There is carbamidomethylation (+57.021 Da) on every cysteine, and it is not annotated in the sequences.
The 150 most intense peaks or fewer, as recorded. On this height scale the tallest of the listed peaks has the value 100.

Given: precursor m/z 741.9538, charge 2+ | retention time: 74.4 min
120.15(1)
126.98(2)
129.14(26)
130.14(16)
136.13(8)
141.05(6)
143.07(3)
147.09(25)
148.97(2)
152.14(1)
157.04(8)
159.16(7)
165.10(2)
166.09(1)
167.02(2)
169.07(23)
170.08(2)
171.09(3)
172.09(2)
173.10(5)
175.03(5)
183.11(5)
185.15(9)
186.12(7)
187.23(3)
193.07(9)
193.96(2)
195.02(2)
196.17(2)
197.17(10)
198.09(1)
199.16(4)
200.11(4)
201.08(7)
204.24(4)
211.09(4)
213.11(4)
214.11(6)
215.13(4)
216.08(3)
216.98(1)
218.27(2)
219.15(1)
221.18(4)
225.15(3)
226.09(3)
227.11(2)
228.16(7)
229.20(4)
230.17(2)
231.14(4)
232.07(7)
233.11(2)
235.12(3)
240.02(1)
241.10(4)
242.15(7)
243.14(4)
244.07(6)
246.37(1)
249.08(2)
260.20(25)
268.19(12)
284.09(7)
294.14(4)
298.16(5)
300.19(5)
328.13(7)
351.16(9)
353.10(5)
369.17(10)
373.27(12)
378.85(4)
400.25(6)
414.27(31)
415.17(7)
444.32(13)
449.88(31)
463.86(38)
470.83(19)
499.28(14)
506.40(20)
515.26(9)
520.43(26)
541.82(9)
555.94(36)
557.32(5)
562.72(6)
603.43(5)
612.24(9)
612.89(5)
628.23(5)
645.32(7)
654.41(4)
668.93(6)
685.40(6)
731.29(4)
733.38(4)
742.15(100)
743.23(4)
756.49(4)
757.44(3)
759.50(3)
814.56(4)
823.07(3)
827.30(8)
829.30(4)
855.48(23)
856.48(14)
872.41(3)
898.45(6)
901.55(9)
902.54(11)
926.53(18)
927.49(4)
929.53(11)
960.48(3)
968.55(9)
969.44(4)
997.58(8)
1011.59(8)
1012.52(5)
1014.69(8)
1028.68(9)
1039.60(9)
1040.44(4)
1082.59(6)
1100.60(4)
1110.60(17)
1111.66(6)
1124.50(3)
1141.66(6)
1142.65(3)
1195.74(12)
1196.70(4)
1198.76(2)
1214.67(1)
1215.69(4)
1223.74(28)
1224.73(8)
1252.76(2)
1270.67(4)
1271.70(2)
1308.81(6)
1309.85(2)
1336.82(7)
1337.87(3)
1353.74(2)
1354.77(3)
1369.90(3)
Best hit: KRDDLQAVIALLK
Chance of being right: 0.99
Theoretical neutral mass: 1481.8930 Da
Error: +0.1 ppm
Intensity explained: 37%
Backbone bonds with an ion: 11 of 12
Protein match: Nucleotide-binding protein MSMEG_1165 (MSMEG_1165, A0QRM0)
Observed mass: 1481.893 Da
Fragment assignments:
463.86 → b8 2+
555.94 → b10 2+
414.27 → b7 2+
1223.74 → b11
129.14 → y1-H2O
520.43 → b9 2+
260.20 → y2
147.09 → y1
855.48 → y8
926.53 → b8
1110.60 → b10
856.48 → y8 M+1
444.32 → y4
268.19 → b2-NH3
373.27 → y3
1039.60 → b9
968.55 → y9
515.26 → b4
1224.73 → b11 M+1
1336.82 → b12
242.15 → y2-H2O
1111.66 → b10 M+1
400.25 → b3
628.23 → b5
557.32 → y5
969.44 → y9 M+1
927.49 → b8 M+1
1040.44 → b9 M+1
1354.77 → y12
1337.87 → b12 M+1
1198.76 → y11

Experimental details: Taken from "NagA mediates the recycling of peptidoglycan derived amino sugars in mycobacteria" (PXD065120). Taxon: Mycolicibacterium smegmatis. The digest was prepared with trypsin. MS/MS acquired on Orbitrap Fusion. Fragment masses are of low resolution, good to about 0.5 m/z.